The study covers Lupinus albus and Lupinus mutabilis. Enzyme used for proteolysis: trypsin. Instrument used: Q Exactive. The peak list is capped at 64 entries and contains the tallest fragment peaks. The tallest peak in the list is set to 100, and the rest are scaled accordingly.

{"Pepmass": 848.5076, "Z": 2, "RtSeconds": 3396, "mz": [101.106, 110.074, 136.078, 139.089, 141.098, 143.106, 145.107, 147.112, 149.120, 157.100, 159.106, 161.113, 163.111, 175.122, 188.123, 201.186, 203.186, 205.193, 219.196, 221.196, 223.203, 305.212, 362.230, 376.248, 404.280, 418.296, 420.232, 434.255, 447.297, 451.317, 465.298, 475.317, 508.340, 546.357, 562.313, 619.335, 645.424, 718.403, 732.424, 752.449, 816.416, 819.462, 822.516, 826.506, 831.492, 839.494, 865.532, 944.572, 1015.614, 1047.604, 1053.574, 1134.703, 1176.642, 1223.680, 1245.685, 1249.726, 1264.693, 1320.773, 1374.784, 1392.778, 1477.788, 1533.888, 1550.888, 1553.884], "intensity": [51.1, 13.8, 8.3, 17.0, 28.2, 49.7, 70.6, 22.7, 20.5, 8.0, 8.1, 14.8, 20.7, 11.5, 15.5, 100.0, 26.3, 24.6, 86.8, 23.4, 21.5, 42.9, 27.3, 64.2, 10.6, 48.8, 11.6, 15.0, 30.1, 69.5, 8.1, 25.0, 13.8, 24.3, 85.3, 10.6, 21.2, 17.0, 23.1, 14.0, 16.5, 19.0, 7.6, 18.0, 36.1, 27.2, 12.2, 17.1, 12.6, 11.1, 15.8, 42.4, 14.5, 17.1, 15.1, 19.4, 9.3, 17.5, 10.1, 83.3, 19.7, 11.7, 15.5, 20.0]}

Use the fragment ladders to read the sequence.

Converting the precursor at m/z 848.5076 (2+) to neutral mass gives 1695.001 Da.

y ladder (C-terminus first), start = water + proton (19.018):
y1 451.317: +432.299 = K(+304.21)
y? 752.449: +301.132 = a gap, not read here
y? 865.532: +113.083 = L/I
y? 1134.703: +269.171 = a gap that may be L/I + R (this step gives no order)
y? 1249.726: +115.023 = possibly D
y? 1320.773: +71.047 = A
Mass difference, last y ion to MH+: 375.23 = A with the terminal +304.21

b series read N-terminus first; origin at a proton (1.007):
b1 376.248: +375.241 = A with the terminal +304.21
b? 562.313: +186.065 = a gap that may be W, or A + D, or E + G (this step gives no order)
b? 619.335: +57.022 = G
b? 732.424: +113.089 = L/I
b? 831.492: +99.068 = V
b? 944.572: +113.080 = L/I
b? 1015.614: +71.042 = A
b? 1245.685: +230.071 = a gap that may be D + D, or E + T (this step gives no order)
How far from the last b ion to MH+ minus water? 432.31 = K(+304.21)

Putting the steps together: (itraq8)-AA{115.023}GLVLA{230.071}K(itraq8). This is not a full sequence. Read L as L or I.

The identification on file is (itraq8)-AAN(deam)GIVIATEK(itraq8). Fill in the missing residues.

115.023 = N(deam) (calculated 115.027)
230.071 = TE (calculated 230.090)
Total: 1695.003 Da calculated, 1695.001 Da from the precursor.

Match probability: 99%
Peaks accounted for: cleaved tag = 305.21, b(1) = 376.25, y(1) = 451.32, b(3) = 562.31, b(4) = 619.34, b(5) = 732.42, y(4) = 752.45, b(6) = 831.49, prec-18^2 = 839.49, y(5) = 865.53, b(7) = 944.57, b(8) = 1015.61, y(8) = 1134.70, b(10) = 1245.69, y(9) = 1249.73, y(10) = 1320.77